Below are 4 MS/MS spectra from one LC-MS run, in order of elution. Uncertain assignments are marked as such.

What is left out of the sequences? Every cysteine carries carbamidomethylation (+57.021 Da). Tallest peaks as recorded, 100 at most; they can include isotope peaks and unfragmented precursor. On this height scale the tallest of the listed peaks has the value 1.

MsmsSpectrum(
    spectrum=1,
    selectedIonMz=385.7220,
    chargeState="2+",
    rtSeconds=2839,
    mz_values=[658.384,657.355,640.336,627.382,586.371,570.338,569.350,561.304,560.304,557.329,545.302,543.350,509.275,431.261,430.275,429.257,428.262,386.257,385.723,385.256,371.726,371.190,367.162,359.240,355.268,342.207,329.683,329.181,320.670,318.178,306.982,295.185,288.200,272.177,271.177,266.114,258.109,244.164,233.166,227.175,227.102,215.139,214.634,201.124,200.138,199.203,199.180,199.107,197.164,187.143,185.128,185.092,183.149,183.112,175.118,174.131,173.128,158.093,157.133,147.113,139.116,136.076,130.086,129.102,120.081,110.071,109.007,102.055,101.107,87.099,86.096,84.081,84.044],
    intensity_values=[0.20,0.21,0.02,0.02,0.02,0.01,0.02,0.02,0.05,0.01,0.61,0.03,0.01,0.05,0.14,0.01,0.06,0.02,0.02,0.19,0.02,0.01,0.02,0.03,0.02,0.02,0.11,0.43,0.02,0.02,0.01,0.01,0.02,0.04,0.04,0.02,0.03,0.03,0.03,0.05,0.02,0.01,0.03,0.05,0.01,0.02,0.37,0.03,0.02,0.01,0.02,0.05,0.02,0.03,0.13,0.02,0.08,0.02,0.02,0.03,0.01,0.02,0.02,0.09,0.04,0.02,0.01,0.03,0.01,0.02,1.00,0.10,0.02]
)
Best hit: not identified

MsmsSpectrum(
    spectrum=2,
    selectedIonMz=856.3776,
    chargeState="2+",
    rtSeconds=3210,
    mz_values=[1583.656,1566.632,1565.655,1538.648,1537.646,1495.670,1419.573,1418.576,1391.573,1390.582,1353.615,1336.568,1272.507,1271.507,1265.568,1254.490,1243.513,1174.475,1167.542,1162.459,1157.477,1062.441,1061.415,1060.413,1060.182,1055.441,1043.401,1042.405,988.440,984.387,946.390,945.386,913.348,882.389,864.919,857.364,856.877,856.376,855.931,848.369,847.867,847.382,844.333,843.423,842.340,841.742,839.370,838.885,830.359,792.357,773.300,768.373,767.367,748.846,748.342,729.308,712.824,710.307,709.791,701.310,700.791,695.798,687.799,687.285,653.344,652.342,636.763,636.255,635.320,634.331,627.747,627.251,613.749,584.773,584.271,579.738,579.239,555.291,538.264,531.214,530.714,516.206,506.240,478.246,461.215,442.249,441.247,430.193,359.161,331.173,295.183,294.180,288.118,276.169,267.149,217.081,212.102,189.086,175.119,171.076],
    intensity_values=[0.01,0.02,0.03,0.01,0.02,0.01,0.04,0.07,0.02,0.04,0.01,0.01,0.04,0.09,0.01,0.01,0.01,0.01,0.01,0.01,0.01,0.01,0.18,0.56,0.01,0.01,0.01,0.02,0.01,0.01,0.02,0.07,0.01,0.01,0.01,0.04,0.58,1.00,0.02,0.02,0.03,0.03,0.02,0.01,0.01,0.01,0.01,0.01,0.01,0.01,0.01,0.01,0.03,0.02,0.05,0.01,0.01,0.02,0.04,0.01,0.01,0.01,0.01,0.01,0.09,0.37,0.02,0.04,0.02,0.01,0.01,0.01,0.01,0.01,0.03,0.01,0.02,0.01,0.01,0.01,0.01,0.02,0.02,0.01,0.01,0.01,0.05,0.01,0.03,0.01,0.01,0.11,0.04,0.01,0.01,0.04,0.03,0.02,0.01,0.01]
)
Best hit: none found

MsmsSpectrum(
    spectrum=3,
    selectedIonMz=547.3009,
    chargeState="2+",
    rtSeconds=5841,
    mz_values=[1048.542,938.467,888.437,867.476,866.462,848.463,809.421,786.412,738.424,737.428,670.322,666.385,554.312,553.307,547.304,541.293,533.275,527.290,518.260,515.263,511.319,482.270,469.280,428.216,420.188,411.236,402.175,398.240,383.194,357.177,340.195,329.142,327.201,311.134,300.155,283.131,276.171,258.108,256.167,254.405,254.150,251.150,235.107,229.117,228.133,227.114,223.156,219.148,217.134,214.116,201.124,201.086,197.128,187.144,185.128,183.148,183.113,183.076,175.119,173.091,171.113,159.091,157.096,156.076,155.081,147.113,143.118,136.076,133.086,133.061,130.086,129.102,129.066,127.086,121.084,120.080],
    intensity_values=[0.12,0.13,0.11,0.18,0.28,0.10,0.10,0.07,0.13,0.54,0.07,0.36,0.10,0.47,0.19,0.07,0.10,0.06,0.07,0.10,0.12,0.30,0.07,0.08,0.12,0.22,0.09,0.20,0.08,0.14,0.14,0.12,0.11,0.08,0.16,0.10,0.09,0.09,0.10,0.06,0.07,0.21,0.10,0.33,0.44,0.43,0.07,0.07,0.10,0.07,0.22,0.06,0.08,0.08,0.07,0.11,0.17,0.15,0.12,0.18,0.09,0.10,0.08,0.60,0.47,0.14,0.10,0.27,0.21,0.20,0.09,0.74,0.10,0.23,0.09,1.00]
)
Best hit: QEGLLSRYK
Certainty: possible, 45%
Peak labels:
147.113	y(1)
553.307	y(4)
666.385	y(5)
258.108	b(2)
428.216	b(4)
541.293	b(5)
129.102	y(1)-H2O
130.086	y(1)-NH3
547.304	precursor(2+)
136.076	imm Y
554.312	y(4) M+1

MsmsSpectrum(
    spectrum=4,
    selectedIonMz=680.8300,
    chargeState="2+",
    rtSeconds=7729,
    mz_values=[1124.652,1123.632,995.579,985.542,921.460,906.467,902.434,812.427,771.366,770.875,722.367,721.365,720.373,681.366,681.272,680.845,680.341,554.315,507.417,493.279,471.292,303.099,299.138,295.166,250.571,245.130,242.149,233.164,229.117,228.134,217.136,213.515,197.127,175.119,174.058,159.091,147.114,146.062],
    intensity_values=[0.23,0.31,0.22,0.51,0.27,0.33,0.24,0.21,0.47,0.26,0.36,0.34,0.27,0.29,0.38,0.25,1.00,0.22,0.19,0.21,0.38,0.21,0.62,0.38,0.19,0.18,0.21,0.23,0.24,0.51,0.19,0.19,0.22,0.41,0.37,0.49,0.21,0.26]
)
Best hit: unknown

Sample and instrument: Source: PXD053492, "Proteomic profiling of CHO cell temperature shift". Organism(s): Cricetulus griseus. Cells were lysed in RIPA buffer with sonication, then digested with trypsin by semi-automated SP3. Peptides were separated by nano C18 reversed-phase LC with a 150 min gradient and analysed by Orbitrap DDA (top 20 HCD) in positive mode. Conditions of this sample: strain: CHO-K1 (monoclonal antibody producing); material: cells; medium: SFM-II; treatment: temperature shift to 31 °C. The peptides result from digestion with trypsin. Precursors were fragmented using HCD; instrument: Orbitrap Eclipse.